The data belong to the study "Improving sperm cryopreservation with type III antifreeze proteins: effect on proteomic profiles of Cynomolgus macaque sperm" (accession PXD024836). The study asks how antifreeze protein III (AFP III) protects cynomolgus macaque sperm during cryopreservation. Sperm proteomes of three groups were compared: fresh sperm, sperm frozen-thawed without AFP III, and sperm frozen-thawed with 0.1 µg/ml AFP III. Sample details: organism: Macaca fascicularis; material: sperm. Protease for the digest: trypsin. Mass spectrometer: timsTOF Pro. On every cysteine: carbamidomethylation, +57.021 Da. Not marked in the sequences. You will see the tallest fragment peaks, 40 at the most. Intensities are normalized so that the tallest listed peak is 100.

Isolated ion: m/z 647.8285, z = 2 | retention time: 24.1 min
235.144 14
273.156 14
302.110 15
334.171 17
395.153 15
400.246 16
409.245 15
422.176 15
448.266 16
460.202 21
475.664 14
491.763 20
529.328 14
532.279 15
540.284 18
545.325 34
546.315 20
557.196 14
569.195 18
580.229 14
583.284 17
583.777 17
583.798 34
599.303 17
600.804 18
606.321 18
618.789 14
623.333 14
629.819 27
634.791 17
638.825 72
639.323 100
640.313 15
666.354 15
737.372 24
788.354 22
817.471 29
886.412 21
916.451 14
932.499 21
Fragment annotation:
273.156 → internal SGK
409.245 → y8²⁺
448.266 → y4
540.284 → y10²⁺
545.325 → y5
583.798 → y11²⁺
638.825 → parent-H2O²⁺
639.323 → parent-NH3²⁺
817.471 → y8
932.499 → y9
Ranked matches: {"QSFDSGKPLTSK": "80%"}
Neutral mass: 1293.642 Da